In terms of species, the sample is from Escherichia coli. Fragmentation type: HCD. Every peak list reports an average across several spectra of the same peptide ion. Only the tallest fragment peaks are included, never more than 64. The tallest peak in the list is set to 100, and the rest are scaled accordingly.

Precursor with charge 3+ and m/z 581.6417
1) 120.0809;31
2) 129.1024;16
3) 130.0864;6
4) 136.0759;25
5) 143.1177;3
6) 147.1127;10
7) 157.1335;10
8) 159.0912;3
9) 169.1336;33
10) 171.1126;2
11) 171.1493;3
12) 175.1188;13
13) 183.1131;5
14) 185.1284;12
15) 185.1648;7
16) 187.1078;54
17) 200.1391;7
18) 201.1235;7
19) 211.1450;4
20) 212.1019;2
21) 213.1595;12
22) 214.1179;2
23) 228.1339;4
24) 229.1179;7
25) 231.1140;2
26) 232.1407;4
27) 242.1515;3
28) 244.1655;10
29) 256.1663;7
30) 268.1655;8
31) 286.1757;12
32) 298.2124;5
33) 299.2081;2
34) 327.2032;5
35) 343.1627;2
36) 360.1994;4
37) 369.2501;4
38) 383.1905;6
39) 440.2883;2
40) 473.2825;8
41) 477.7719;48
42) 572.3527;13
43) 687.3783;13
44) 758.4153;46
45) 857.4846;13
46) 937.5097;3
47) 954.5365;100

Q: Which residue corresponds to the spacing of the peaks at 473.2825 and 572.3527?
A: The residue mass of valine (V) is 99.0684, which matches the gap of 99.0702.

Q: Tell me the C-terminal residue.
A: R (arginine).

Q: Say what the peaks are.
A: y1 (175.1188); y2 (232.1407); y3 (360.1994); y4 (473.2825); y5 (572.3527); y6 (687.3783); y7 (758.4153); y8 (857.4846); y9 (954.5365); y9(2+) (477.7719); y9-17 (937.5097); int. VA-28 (143.1177); int. VA (171.1126); int. VL-28 (185.1648); int. SV (187.1078); int. NI-28 (200.1391); int. VL (213.1595); int. NI (228.1339); int. LQ (242.1515); int. PVA (268.1655); int. SVV (286.1757); int. PVAD (383.1905)

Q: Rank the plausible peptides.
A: ENIM(ox)SVVPVADVLQGR
Confidence: high, 99%

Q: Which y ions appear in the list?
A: y1, y2, y3, y4, y5, y6, y7, y8 and y9.

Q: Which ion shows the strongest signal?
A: The ion observed at m/z 954.5365 is y9. It represents the last 9 residues (PVADVLQGR), charge 1+.